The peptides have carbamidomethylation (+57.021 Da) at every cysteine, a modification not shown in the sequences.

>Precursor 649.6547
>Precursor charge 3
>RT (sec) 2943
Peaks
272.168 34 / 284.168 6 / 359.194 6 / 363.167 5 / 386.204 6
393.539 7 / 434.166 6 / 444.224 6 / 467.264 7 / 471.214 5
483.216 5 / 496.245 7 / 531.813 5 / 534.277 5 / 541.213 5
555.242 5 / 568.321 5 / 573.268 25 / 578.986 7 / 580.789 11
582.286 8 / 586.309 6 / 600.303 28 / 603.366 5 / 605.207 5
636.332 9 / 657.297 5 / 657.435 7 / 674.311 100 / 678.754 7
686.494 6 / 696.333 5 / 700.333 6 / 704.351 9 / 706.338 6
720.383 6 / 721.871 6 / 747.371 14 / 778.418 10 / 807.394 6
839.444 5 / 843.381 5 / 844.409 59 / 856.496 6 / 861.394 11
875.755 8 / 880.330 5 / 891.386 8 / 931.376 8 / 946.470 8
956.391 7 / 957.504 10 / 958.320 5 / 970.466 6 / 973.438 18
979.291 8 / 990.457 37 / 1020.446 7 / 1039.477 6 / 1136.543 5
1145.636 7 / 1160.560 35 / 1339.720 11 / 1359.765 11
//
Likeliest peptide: VDASNLFNEIGLTEGDPR [near certain, 99%]
PTMs: none
Chemical formula: C83H131N23O31
Calculated mass: 1945.9381 Da
Explained intensity: 55%
Bonds covered: 9 of 17
Order not shown by the fragments: V1-L6, N8-E9, G15-D16, P17-R18
Assigned peaks: 272.17 y2, 386.20 int ASNL, 444.22 y4, 555.24 y5-H2O, 573.27 y5, 582.29 b6-H2O, 600.30 b6, 674.31 y6, 721.87 y13-H2O²⁺, 747.37 b7, 844.41 y8, 957.50 y9, 973.44 b9-NH3, 990.46 b9, 1160.56 b11

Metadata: Sample origin: Flavobacterium johnsoniae. For digestion, trypsin was used. Instrument: timsTOF Pro.